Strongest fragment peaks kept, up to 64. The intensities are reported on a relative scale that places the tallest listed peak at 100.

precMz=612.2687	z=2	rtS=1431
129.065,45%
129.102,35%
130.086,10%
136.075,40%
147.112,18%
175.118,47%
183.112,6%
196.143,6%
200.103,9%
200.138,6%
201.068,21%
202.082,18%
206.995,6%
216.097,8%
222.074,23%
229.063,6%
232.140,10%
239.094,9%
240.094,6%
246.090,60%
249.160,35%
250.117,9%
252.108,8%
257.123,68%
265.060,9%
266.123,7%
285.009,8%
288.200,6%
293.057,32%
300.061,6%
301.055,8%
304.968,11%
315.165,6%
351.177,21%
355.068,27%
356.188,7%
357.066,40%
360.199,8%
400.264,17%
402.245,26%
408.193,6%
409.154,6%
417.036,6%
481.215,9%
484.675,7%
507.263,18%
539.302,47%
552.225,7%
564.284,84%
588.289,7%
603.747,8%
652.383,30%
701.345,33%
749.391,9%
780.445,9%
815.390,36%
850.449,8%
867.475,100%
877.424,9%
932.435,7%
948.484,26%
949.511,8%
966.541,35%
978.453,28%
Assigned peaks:
y(5) 564.284
b(2) 246.090
y(1) 175.118
imm(Y) 136.075
y(7) 815.390
y(6) 701.345
y(8) 978.453
y(6)^2 351.177
y(4) 507.263
y(2) 232.140
y(8)-NH3^2 481.215
precursor-NH3^2 603.747
y(3) 360.199
b(3) 409.154
b(2)-NH3 229.063
y(7)^2 408.193
First choice: MNYNHGFQGR
Confidence: 99%
Mods: none; Precursor mass error: -6.0 ppm; Explained intensity: 33%; Cleavages seen: 8 of 9; Taxon: Mus musculus; Observed mass: 1222.523 Da; Order not fixed by the main ion series: M1-N2
Another precursor seems to contribute: GAQVSQIHNIR (2+, m/z 611.83): b(2) 129.065, b(3) 257.123, y(2) 288.200, y(3) 402.245, y(4) 539.302, y(5) 652.383, y(6) 780.445, y(7) 867.475, y(8) 966.541

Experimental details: The sample comes from Mus musculus. The sample: material: male germ cells; fraction: fraction 3. Protein cleavage by trypsin. Tandem mass spectra were obtained on Q Exactive HF by means of HCD fragmentation.